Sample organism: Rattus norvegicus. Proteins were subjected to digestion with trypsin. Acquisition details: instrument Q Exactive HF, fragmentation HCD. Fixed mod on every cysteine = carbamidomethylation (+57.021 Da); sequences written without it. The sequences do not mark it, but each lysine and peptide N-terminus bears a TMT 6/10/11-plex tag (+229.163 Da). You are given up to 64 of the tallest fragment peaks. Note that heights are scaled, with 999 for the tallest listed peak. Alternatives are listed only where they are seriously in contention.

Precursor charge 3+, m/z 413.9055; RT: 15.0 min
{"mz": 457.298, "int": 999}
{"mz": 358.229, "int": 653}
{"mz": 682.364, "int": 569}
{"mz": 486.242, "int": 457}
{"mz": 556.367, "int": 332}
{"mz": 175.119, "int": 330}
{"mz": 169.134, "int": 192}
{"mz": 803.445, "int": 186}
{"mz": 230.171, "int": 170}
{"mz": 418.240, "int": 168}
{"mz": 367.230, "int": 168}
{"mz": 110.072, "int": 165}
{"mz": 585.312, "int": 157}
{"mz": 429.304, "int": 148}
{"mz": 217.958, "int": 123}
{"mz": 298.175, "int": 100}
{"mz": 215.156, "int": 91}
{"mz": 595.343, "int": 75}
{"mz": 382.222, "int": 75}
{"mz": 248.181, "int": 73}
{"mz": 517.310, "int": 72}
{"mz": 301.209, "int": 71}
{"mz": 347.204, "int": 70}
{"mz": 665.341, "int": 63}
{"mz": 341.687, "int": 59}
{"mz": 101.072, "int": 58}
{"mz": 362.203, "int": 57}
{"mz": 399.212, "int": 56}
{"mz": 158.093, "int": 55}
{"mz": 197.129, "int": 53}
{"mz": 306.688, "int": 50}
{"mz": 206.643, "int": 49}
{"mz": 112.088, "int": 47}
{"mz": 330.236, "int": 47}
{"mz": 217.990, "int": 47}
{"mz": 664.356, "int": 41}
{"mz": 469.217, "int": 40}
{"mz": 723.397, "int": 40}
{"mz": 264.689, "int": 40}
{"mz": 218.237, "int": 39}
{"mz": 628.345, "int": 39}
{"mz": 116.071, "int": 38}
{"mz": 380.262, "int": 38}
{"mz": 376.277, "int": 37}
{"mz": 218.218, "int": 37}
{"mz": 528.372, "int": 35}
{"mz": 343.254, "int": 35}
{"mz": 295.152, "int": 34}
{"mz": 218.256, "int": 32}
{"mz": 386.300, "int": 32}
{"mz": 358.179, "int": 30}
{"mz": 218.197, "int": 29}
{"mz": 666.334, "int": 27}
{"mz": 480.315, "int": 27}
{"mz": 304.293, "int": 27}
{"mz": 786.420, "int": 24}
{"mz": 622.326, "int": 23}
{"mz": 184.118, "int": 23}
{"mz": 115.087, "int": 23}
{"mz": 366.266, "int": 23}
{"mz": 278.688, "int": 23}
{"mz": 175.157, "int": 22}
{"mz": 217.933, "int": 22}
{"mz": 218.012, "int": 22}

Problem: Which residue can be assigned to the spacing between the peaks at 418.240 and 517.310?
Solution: Subtraction gives 99.070, which matches the residue mass of valine (V) (99.068).

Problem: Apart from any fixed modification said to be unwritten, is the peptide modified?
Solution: Modifications to report: none.

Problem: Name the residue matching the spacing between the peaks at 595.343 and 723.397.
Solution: The match is glutamine (Q): gap 128.054, residue mass 128.059.

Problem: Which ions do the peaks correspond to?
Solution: imm(Q) at 101.07 | imm(H) at 110.07 | imm(R-17) at 112.09 | y1-17 at 158.09 | y1 at 175.12 | b1^2 at 184.12 | tag ion at 230.17 | b3^2 at 298.18 | y3 at 347.20 | b4^2 at 362.20 | b1 at 367.23 | y4 at 418.24 | b2 at 480.32 | y5 at 517.31 | b3 at 595.34 | y6-17 at 628.35 | b4 at 723.40

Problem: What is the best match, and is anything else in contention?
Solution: {"HLDQVATAR": "very high"}

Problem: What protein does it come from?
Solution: Proto-oncogene vav (Vav1, P54100), residues 293 to 301.

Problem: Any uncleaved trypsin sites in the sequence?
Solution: Missed cleavages: none.

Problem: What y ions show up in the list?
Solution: y1, y3, y4 and y5.